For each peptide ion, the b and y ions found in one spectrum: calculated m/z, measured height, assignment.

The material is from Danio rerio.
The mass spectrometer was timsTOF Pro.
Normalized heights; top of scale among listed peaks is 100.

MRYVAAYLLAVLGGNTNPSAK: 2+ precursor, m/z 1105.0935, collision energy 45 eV
[402.235,100] = y4
[516.278,51] = y5
[617.325,100] = y6
[788.390,56] = y8
[845.411,62] = y9
[1081.586,92] = b9

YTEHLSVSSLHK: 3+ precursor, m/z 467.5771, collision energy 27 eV
[284.172,40] = y2
[379.214,100] = y7²⁺
[484.288,20] = y4
[504.285,77] = y9²⁺
[531.220,31] = b4
[568.807,12] = y10²⁺
[571.320,16] = y5
[619.330,30] = y11²⁺
[644.304,6] = b5
[670.388,10] = y6
[757.420,28] = y7
[870.504,7] = y8

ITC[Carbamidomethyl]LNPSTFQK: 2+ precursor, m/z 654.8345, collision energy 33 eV
[275.171,77] = y2
[375.170,83] = b3
[422.240,47] = y3
[488.254,43] = b4
[523.287,100] = y4
[602.297,97] = b5
[610.320,67] = y5
[707.372,73] = y6
[821.415,25] = y7
[934.499,17] = y8
[1094.530,53] = y9
[1195.578,53] = y10

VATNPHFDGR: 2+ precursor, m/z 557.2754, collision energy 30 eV
[232.140,92] = y2
[272.160,47] = b3
[347.167,80] = y3
[386.203,100] = b4
[494.236,32] = y4
[620.315,15] = b6
[631.295,41] = y5
[728.347,69] = y6
[842.390,68] = y7
[943.438,53] = y8
[1014.475,17] = y9

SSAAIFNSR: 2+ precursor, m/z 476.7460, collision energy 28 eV
[246.108,28] = b3
[262.151,27] = y2
[317.146,34] = b4
[376.194,100] = y3
[523.262,53] = y4
[636.346,94] = y5
[707.383,81] = y6
[778.421,34] = y7
[865.453,23] = y8

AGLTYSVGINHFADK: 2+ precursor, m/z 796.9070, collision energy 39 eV
[262.140,46] = y2
[343.198,52] = b4
[480.245,100] = y4
[506.261,15] = b5
[593.293,28] = b6
[617.304,37] = y5
[731.347,28] = y6
[749.383,25] = b8
[844.431,15] = y7
[901.453,63] = y8
[1000.521,23] = y9
[1087.553,40] = y10
[1250.616,40] = y11
[1260.637,44] = b12
[1351.664,47] = y12

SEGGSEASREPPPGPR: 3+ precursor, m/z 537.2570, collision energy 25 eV
[217.082,17] = b2
[262.153,17] = y5²⁺
[272.172,17] = y2
[310.679,24] = y6²⁺
[331.125,10] = b4
[418.157,3] = b5
[426.246,13] = y4
[495.710,16] = b10²⁺
[496.767,17] = y9²⁺
[523.299,17] = y5
[532.286,14] = y10²⁺
[544.236,14] = b11²⁺
[596.807,15] = y11²⁺
[620.352,30] = y6
[640.323,24] = y12²⁺
[668.834,22] = y13²⁺
[697.345,100] = y14²⁺
[718.326,3] = b15²⁺
[749.394,3] = y7
[761.866,21] = y15²⁺
[990.412,9] = b10

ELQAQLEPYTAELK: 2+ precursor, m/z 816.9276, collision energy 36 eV
[243.134,37] = b2
[260.197,34] = y2
[371.193,48] = b3
[442.230,41] = b4
[460.277,15] = y4
[561.324,14] = y5
[570.288,8] = b5
[683.372,17] = b6
[724.388,22] = y6
[812.415,14] = b7
[821.440,100] = y7
[950.483,7] = y8
[1063.567,25] = y9
[1191.626,7] = y10
[1262.663,7] = y11